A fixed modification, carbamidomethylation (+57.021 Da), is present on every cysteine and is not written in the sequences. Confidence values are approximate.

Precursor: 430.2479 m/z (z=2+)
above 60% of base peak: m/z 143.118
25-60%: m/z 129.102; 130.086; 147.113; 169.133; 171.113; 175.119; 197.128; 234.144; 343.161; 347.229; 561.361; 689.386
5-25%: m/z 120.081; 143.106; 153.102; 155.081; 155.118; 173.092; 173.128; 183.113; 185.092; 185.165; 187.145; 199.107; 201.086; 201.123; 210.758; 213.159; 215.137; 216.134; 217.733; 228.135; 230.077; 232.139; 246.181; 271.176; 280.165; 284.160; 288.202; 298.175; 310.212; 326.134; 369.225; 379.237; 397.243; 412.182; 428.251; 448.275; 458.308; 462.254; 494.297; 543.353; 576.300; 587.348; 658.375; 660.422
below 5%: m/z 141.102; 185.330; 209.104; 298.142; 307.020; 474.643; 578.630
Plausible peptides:
#1 AVLNDLSK [firm, 99%]
Error: +0.2 ppm
Explained intensity: 43%
Bond coverage: 6 of 7
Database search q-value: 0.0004
Source protein: Chaperone protein ClpB (clpB, B4EUX6)
Location: 261-268
Protein's organism: Proteus mirabilis
Precursor neutral mass: 858.481 Da
Order not fixed by the main ion series: A1-V2
Labelled peaks: y1 +K at 147.11, y2 +S at 234.14, y3 +L at 347.23, y4 +D at 462.25, y5 +N at 576.30, y6 +L at 689.39, b2 +AV at 171.11, y1-18 at 129.10, y1-17 at 130.09, y2-18 at 216.13, b2-18 at 153.10, a2 at 143.12, internal-LND at 343.16

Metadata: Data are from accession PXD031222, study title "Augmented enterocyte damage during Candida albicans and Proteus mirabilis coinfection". Species listed for the study: Candida albicans and Proteus mirabilis HI4320. Conditions of this sample: strain: HI4320; medium: KBM cell culture medium; treatment: none (unconditioned medium); time: 5 h. Digestion: trypsin. Instrument | Q Exactive HF.